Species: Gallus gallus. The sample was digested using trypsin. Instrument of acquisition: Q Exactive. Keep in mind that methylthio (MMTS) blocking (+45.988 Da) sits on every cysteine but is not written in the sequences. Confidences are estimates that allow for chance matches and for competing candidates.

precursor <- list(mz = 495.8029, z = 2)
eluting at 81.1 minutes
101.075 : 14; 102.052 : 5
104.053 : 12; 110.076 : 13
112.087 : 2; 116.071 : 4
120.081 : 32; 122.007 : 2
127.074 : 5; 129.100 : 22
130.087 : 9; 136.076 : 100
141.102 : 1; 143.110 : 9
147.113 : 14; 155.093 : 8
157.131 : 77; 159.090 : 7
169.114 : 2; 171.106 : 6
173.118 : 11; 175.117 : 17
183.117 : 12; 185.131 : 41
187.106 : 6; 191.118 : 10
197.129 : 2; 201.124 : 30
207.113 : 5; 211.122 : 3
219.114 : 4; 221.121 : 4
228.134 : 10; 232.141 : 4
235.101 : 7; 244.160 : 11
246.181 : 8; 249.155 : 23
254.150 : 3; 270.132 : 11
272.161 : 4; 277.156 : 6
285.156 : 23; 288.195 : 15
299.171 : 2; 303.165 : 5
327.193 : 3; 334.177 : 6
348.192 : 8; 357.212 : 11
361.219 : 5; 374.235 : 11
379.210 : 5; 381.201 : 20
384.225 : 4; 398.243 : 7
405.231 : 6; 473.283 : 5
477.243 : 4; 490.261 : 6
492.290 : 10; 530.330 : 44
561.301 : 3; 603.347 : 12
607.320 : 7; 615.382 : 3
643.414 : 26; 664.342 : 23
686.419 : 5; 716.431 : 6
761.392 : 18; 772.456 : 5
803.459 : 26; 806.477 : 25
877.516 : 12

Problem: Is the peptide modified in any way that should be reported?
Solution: Negative.

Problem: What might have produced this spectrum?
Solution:
#1 LAYLGVQVK [0.99]

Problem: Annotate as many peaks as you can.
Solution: 130.09 = y_1-NH3 | 136.08 = imm(Y) | 147.11 = y_1 | 157.13 = a_2 | 185.13 = b_2 | 228.13 = int. VQ | 246.18 = y_2 | 277.16 = int. YL | 285.16 = int. GVQ | 334.18 = int. YLG | 348.19 = b_3 | 357.21 = y_3-NH3 | 384.23 = int. GVQV | 398.24 = int. LGVQ | 530.33 = y_5 | 643.41 = y_6 | 806.48 = y_7 | 877.52 = y_8

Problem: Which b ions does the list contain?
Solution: b2 and b3.